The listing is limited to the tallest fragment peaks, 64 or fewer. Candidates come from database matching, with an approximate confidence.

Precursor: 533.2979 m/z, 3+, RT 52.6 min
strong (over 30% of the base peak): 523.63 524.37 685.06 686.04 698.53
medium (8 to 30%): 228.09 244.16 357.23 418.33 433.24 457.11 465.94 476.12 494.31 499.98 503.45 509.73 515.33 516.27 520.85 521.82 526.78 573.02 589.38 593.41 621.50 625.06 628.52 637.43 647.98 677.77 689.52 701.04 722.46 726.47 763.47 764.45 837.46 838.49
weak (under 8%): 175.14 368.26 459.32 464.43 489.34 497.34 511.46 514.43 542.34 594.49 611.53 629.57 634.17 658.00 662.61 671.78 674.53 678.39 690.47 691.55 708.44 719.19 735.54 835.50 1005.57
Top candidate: AMFKDGILEVHLPK, very strong, 99%
Modified residues: none; Elemental formula: C74H120N18O19S; Calculated monoisotopic mass: 1596.8698 Da; Intensity explained: 38%; Bonds covered: 10 of 13; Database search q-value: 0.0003; Neutral mass: 1596.872 Da; Order taken from the database: K4-I7
Peaks accounted for: 175.14 -> a_2, 244.16 -> y_2, 357.23 -> y_3, 418.33 -> y_7^2, 465.94 -> y_8-H2O^2 or y_12^3, 494.31 -> y_4, 503.45 -> y_9^2 or b_9^2, 509.73 -> y_13^3, 593.41 -> y_5, 594.49 -> y_5 13C, 621.50 -> b_11^2, 625.06 -> y_11^2, 677.77 -> b_12^2, 689.52 -> y_12-H2O^2, 698.53 -> y_12^2, 722.46 -> y_6, 726.47 -> b_13^2, 763.47 -> b_7, 764.45 -> b_7 13C, 835.50 -> y_7

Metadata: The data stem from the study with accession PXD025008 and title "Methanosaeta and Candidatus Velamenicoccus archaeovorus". Conditions of this sample: run type: fraction series; organism: Methanosaeta and Candidatus Velamenicoccus archaeovorus (enrichment culture); material: cells; medium: methanogenic medium with limonene as carbon source; fraction: gel slice 10. Protease for the digest: trypsin. Note that the data were acquired on LTQ Orbitrap Velos with CID fragmentation. MS2 resolution: low (0.5 m/z tolerance).